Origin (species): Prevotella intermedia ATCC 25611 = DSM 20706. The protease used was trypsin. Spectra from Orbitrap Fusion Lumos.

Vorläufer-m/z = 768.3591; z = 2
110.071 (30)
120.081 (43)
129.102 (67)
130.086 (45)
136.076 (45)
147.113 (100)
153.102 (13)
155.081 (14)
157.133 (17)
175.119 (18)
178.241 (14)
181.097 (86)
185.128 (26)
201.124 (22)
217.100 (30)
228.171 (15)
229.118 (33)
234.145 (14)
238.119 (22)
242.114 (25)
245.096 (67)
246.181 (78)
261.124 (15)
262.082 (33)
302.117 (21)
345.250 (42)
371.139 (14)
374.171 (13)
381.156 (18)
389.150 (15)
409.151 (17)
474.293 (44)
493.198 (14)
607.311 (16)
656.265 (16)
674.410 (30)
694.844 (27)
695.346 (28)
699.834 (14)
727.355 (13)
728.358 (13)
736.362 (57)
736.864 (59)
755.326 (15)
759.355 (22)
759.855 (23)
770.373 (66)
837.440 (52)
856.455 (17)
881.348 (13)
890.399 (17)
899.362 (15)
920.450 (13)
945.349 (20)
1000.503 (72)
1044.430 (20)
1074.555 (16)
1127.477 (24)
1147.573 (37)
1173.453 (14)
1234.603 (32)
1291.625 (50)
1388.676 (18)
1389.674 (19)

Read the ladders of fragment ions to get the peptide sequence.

The precursor at m/z 768.3591 with charge 2+ has a neutral mass of 1534.704 Da.

y series, read from the C-terminus, starting from water plus a proton (19.018):
y1 147.113: +128.095 = K
y2 246.181: +99.068 = V
y3 345.250: +99.069 = V
y4 474.293: +129.043 = E
y6 674.410: +200.117 = possibly L/I + S, or T + V (order not shown)
y7 837.440: +163.030 = M(+31.99)
y8 1000.503: +163.063 = Y
y9 1147.573: +147.070 = F
y10 1234.603: +87.030 = S
y11 1291.625: +57.022 = G
y12 1388.676: +97.051 = P
From the final y ion to the full peptide (MH+): 147.03 = M(+15.99)

The b series is read from the N-terminus and starts from a proton (1.007):
b2 245.096: +244.089 = possibly D + E, or M(+15.99) + P (order not shown)
b3 302.117: +57.021 = G
b4 389.150: +87.033 = S

The steps fix M[Oxidation]PGSFYM[Dioxidation](200.117 Da)EVVK, where a mass stands for residues that they leave open.

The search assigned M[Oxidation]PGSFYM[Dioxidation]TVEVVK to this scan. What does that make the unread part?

200.117 Da is TV, whose residues add up to 200.116.
The peptide's calculated mass is 1534.705 Da.

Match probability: 0.90
Annotated peaks:
147.113 → y1+
246.181 → y2+
345.250 → y3+
474.293 → y4+
674.410 → y6+
837.440 → y7+
1000.503 → y8+
1147.573 → y9+
1234.603 → y10+
1291.625 → y11+
1388.676 → y12+
694.844 → y12++
245.096 → b2+
302.117 → b3+
389.150 → b4+
129.102 → y1-H2O+
130.086 → y1-NH3+
228.171 → y2-H2O+
181.097 → b2-CH4SO+
238.119 → b3-CH4SO+
371.139 → b4-H2O+
899.362 → b8-CH4SO+
945.349 → b8-H2O+
1127.477 → b10-CH4SO+
1173.453 → b10-H2O+
217.100 → a2+
736.362 → precursor-CH4SO++
759.355 → precursor-H2O++
155.081 → PG internal
201.124 → TV internal
229.118 → VE internal
242.114 → PGS internal
493.198 → M[Dioxidation]TVE internal
120.081 → Imm-F
136.076 → Imm-Y
695.346 → y12++ isotope
736.864 → precursor-CH4SO++ isotope
759.855 → precursor-H2O++ isotope
1389.674 → y12+ isotope